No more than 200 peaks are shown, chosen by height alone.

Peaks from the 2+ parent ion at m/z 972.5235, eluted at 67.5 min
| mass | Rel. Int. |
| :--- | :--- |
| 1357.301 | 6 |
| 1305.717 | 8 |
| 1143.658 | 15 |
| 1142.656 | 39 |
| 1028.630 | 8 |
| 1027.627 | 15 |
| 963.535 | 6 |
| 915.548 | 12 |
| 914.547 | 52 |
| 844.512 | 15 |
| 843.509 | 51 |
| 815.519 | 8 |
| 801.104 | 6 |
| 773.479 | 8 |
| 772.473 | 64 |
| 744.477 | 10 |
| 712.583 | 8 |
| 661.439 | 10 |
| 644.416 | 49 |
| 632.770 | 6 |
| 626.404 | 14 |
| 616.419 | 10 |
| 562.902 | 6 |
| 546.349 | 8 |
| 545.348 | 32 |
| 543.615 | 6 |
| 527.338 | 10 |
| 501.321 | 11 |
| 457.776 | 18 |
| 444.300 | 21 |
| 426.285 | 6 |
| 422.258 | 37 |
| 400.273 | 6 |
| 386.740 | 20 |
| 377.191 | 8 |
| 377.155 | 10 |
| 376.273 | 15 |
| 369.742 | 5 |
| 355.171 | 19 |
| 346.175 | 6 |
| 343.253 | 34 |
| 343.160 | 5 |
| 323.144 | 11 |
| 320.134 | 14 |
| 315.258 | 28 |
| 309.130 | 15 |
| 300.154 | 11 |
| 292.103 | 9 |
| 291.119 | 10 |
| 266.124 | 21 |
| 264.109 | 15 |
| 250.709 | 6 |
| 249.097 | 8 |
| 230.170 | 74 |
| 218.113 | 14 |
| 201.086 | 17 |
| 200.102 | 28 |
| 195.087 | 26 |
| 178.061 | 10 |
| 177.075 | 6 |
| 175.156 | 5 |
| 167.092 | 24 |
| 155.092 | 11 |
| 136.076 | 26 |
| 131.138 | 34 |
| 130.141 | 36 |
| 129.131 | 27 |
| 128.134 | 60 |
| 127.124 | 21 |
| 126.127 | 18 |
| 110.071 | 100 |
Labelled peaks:
  218.11 y2
  355.17 y3
  343.25 b1
  444.30 b2
  545.35 b3
  644.42 b4
  772.47 b5
  843.51 b6
  914.55 b7
  1027.63 b8
  1142.66 b9
  1305.72 b10
  200.10 y2-H2O
  201.09 y2-NH3
  426.29 b2-H2O
  527.34 b3-H2O
  626.40 b4-H2O
  315.26 a1
  616.42 a4
  744.48 a5
  815.52 a6
  167.09 GH-CO internal
  195.09 GH internal
  266.12 HQ internal
  300.15 AID internal
  309.13 NGH internal
  323.14 GHQ internal
  110.07 imm. H
  136.08 imm. Y
  230.17 intact tag
  126.13 reporter
  127.12 reporter
  128.13 reporter
  129.13 reporter
  130.14 reporter
  131.14 reporter
  546.35 b3 isotope
  773.48 b5 isotope
  844.51 b6 isotope
  915.55 b7 isotope
  1028.63 b8 isotope
  1143.66 b9 isotope
Top hit: [+229.1629]-ITTVQAAIDYINGHQA
Estimated confidence: 0.99
PTMs: a TMT 6/10/11-plex tag on the N-terminus; Monoisotopic mass: 1943.0315 Da; Error: +0.5 ppm; Bond coverage: 12 of 15; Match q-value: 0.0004; Precursor neutral mass: 1943.032 Da

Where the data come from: Proteolysis: trypsin.